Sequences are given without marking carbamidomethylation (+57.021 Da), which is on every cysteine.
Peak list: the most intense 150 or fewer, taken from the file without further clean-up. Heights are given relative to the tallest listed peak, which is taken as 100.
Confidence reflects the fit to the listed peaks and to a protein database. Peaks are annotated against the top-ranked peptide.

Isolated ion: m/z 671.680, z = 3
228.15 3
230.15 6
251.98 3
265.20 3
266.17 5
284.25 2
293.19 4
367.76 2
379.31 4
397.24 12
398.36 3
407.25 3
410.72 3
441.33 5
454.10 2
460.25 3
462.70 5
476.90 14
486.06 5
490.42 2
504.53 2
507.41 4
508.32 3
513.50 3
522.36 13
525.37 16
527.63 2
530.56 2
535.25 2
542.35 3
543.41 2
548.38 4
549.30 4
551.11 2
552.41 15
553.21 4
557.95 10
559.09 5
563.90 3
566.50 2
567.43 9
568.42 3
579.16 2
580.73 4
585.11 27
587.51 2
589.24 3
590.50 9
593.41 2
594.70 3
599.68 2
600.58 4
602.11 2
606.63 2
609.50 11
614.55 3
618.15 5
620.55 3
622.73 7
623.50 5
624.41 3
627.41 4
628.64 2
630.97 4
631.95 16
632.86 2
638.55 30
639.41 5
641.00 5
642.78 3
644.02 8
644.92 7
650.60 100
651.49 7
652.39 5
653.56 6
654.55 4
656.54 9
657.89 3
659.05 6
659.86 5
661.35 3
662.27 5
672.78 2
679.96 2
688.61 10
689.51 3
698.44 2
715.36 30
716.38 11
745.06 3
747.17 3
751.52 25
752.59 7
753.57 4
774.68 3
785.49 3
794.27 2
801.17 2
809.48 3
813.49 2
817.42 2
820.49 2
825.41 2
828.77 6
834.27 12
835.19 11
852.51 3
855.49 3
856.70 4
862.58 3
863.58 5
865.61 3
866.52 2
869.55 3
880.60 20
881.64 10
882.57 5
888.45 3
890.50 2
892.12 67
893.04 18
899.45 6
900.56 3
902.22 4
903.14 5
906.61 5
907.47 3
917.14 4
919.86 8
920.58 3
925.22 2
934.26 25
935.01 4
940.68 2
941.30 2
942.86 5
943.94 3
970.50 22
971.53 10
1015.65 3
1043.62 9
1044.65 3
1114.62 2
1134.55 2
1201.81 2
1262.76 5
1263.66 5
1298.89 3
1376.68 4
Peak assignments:
  284.25 y2 +HK
  397.24 y3 +L
  525.37 y4 +Q
  638.55 y5 +I
  751.52 y6 +L
  880.60 y7 +E
  1043.62 y8 +Y
  522.36 y8^2+
  1114.62 y9 +A
  557.95 y9^2+
  1201.81 y10 +S
  552.41 b4
  715.36 b5 +Y
  899.45 b7 +PS
  970.50 b8 +A
  567.43 b9^2+ +Y
  631.95 b10^2+ +E
  688.61 b11^2+ +L
  934.26 b15^2+
  862.58 y7-18
  476.90 b8-18^2+
  398.36 y3 isotope
  639.41 y5 isotope
  716.38 b5 isotope
  752.59 y6 isotope
  881.64 y7 isotope
  900.56 b7 isotope
  971.53 b8 isotope
  1044.65 y8 isotope
Plausible peptides:
1. RM[+15.9949]TFYPSAYELIQLHK (0.99)
PTMs: oxidation on M2; Calculated monoisotopic mass: 2012.0190 Da; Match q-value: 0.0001; Taxon: Trypanosoma brucei; Residues the ladder does not order: R1-F4

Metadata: The sample was prepared from Trypanosoma brucei brucei TREU927. Recorded for this sample: strain: TREU927; material: affinity-purified mitoribosomal small subunit assembly intermediate. The digest was prepared with trypsin. Instrument | LTQ Orbitrap Elite. MS2 resolution: low (0.5 m/z tolerance).